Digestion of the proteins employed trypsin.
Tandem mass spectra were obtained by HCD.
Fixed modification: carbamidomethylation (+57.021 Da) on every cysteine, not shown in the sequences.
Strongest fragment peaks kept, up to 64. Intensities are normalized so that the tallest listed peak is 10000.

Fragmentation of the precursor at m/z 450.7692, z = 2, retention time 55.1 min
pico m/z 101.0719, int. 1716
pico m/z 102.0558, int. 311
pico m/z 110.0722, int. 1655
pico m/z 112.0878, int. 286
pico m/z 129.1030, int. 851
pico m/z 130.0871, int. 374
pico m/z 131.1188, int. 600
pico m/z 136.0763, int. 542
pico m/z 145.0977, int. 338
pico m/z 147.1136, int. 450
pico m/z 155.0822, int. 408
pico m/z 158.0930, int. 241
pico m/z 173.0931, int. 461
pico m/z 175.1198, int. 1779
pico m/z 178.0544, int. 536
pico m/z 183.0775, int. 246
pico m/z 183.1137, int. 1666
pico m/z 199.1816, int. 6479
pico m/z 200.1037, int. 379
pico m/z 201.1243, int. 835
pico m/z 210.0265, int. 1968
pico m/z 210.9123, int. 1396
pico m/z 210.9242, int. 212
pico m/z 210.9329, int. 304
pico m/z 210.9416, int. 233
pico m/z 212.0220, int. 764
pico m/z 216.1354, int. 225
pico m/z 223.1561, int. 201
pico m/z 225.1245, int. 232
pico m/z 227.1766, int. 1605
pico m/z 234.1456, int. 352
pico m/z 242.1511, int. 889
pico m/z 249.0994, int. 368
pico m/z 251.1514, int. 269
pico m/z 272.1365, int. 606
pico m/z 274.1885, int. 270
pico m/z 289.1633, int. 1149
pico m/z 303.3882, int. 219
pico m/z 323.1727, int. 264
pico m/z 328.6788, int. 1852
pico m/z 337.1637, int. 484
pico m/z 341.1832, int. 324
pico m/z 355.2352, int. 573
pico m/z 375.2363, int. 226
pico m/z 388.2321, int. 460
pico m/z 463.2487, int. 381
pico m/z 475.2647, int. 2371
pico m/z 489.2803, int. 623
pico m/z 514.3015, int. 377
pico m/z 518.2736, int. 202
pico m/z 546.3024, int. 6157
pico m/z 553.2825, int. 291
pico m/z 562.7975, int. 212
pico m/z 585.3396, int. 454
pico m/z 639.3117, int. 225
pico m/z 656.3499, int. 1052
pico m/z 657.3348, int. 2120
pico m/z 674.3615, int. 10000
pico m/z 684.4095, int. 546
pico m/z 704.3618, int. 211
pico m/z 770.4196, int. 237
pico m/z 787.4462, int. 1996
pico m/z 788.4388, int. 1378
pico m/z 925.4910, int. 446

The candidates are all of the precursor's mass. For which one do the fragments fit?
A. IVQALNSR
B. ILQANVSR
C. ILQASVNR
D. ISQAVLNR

C = ILQASVNR. Matching the b and y ions to the spectrum gives 3 for A, 7 for B, 9 for C and 4 for D.

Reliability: very strong
Ion assignments:
m/z 674.36: y6
m/z 199.18: a2
m/z 546.30: y5
m/z 475.26: y4
m/z 657.33: y6-17
m/z 787.45: y7
m/z 328.68: y6-18(2+)
m/z 175.12: y1
m/z 101.07: imm. Q
m/z 227.18: b2
m/z 289.16: y2
m/z 656.35: y6-18
m/z 242.15: int. LQ
m/z 272.14: y2-17
m/z 355.24: b3
m/z 388.23: y3
m/z 200.10: int. QA
m/z 112.09: imm. R-17
m/z 158.09: y1-17
m/z 770.42: y7-17